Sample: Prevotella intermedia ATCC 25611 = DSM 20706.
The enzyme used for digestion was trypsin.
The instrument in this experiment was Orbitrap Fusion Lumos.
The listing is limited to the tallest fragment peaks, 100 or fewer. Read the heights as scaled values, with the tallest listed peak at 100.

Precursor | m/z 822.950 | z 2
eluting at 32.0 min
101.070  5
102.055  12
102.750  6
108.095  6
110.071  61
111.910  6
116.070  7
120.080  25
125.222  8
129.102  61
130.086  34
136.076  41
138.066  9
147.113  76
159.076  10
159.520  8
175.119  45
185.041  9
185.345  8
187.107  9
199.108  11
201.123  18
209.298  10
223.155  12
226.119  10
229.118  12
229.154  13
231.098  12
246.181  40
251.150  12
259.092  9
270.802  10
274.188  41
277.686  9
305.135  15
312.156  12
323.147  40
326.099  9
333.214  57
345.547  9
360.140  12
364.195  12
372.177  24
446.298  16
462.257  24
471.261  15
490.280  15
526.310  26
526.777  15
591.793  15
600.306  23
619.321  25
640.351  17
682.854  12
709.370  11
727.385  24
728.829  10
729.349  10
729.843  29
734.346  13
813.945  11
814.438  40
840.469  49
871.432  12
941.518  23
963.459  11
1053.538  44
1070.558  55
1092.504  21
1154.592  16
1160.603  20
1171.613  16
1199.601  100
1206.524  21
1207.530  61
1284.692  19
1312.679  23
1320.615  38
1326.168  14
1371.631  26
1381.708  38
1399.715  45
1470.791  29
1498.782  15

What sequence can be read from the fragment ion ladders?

At charge 2+, a precursor m/z of 822.950 gives a neutral mass of 1643.885 Da.

y series, read from the C-terminus, beginning at water plus a proton (19.018):
y1 147.113: +128.095 = K
y2 246.181: +99.068 = V
y3 333.214: +87.033 = S
y4 446.298: +113.084 = L/I
From: last y ion; to: whole peptide (MH+); difference: 1198.59 = residues left unassigned

Beginning at a proton (1.007), read the b ions from the N-terminus:
b? 526.310: +525.303 = residues left unassigned
b? 640.351: +114.041 = N
b? 727.385: +87.034 = S
b? 840.469: +113.084 = L/I
b? 941.518: +101.049 = T
b? 1070.558: +129.040 = E
b? 1199.601: +129.043 = E
b? 1312.679: +113.078 = L/I
b? 1399.715: +87.036 = S
b? 1498.782: +99.067 = V
Mass difference, last b ion to MH+ minus H2O: 128.10 = K

Reading, N- to C-terminus: [525.303 Da]NSLTEELSVK (unresolved stretches are given as masses). Any L could be I.

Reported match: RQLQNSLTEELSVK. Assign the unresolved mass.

The gap of 525.303 is RQLQ, calculated 525.302.
Total: 1643.884 Da calculated, 1643.885 Da from the precursor.

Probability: 99%
Fragment assignments: imm(Q) 101.070, imm(E) 102.055, y1-H2O 129.102, y1-NH3 130.086, y1 147.113, internal SV 187.107, internal SL 201.123, y2-NH3 229.154, internal TE 231.098, y2 246.181, internal EE 259.092, y3 333.214, internal TEE 360.140, internal EEL 372.177, y4 446.298, b8-H2O++ 462.257, b8++ 471.261, b4 526.310, b9-H2O++ 526.777, b10-NH3++ 591.793, b10++ 600.306, b5 640.351, b6-H2O 709.370, b6 727.385, p-H2O++ 813.945, p-NH3++ 814.438, b7 840.469, b8 941.518, b9-NH3 1053.538, b9 1070.558, a10 1171.613, b10 1199.601, a11 1284.692, b11 1312.679, b12-H2O 1381.708, b12 1399.715, y13-H2O 1470.791, b13 1498.782